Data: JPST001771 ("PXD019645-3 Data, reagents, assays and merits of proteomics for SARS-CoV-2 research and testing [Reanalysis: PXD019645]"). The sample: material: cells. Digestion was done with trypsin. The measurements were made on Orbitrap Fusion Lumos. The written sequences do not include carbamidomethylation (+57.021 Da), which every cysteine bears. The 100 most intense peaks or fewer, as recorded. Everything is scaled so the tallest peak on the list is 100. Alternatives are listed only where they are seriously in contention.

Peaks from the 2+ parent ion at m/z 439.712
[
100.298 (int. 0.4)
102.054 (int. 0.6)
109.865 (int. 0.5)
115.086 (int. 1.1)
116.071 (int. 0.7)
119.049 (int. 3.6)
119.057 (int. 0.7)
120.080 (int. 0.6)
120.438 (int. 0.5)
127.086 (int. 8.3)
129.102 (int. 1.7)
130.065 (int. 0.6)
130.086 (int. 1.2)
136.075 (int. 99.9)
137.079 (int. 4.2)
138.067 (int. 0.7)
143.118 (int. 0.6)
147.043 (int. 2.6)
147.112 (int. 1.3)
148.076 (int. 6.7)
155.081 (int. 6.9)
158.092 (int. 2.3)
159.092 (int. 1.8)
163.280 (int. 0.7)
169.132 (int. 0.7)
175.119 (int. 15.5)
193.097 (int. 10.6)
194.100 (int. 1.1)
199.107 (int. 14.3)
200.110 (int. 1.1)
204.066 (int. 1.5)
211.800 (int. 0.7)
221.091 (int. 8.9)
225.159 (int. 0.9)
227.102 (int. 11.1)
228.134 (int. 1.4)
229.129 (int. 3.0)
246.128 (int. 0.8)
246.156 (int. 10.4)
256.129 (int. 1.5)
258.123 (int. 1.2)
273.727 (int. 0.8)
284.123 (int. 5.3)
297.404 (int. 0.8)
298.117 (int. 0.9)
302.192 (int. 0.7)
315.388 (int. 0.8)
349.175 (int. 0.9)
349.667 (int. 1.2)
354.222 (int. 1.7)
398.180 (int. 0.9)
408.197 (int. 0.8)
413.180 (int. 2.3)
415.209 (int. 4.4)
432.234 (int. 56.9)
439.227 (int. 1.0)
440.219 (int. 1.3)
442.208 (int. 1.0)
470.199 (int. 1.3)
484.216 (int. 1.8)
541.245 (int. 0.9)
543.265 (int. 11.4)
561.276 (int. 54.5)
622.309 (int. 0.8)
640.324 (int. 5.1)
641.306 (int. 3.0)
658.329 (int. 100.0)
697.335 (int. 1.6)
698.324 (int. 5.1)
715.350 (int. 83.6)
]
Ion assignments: imm(E) 102.054, int. GP-28 127.086, imm(Y) 136.075, imm(Y) iso1 137.079, int. GP 155.081, y1-17 158.092, imm(W) 159.092, y1 175.119, a2 193.097, a2 iso1 194.100, int. PE-28 199.107, int. PE-28 iso1 200.110, b2 221.091, int. PE 227.102, y2-17 229.129, y2 246.156, int. WA 258.123, int. GPE 284.123, y6-18^2+ 349.175, y6-17^2+ 349.667, int. PEW 413.180, y3-17 415.209, y3 432.234, int. GPEW 470.199, int. PEWA 484.216, y4-18 543.265, y4 561.276, y5-18 640.324, y5-17 641.306, y5 658.329, y6-18 697.335, y6-17 698.324, y6 715.350
Potential peptides:
#1 YGPEWAR (near certain)
Modified residues: none
Elemental formula: C41H55N11O11
Theoretical neutral mass: 877.4083 Da
Matched intensity: 92%
Residues the ladder does not order: none